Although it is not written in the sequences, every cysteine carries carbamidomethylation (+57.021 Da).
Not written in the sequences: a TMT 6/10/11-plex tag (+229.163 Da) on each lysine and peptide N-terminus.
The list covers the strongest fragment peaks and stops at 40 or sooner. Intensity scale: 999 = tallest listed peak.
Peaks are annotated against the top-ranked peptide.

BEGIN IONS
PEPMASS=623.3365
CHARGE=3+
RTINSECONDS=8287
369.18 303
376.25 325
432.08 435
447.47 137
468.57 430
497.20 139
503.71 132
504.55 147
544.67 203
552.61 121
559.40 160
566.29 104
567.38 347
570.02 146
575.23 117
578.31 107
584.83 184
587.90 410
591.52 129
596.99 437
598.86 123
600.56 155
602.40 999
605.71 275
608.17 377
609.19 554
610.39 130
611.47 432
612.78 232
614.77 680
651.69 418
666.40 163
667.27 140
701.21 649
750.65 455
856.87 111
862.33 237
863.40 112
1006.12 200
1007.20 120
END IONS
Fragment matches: y3 +PPR 369.18, y5 +VV 567.38, y6 +V 666.40, y8 +PV 862.33, y8++ 432.08, y11++ +EFA 605.71, b7++ 503.71, b8++ +P 552.61, b10++ +VV 651.69, b11++ +V 701.21, b12++ +V 750.65, y8 M+1 863.40
Possible peptides:
1. DGPCEFAPVVVVPPR (good, 90%)
Calculated monoisotopic mass: 1866.9865 Da; Precursor error: +0.6 ppm; Cleavages seen: 7 of 14; Source protein: Insulin-like growth factor-binding protein-like 1 (IGFBPL1, Q8WX77); Location: 148-162; Observed mass: 1866.988 Da; Residues whose order the peaks leave open: D1-C4, E5-A7, P13-R15

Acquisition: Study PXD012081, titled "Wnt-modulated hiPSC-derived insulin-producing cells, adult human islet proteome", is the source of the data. Sampled organism(s): Homo sapiens. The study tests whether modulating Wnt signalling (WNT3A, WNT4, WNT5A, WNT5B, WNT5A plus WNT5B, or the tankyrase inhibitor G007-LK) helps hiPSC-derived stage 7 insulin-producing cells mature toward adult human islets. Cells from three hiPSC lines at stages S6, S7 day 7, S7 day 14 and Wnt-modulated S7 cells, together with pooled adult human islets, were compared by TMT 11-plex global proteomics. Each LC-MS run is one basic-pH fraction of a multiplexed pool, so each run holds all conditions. Experimental condition: run type: fraction series; material: hiPSC-derived pancreatic endocrine cells and adult pancreatic islets (mixed in TMT pool); extract: basic pH reversed-phase peptide fraction. Cleavage enzyme: trypsin. Acquisition: CID on Orbitrap Fusion. Fragments were measured at unit resolution, so match them within 0.5 m/z.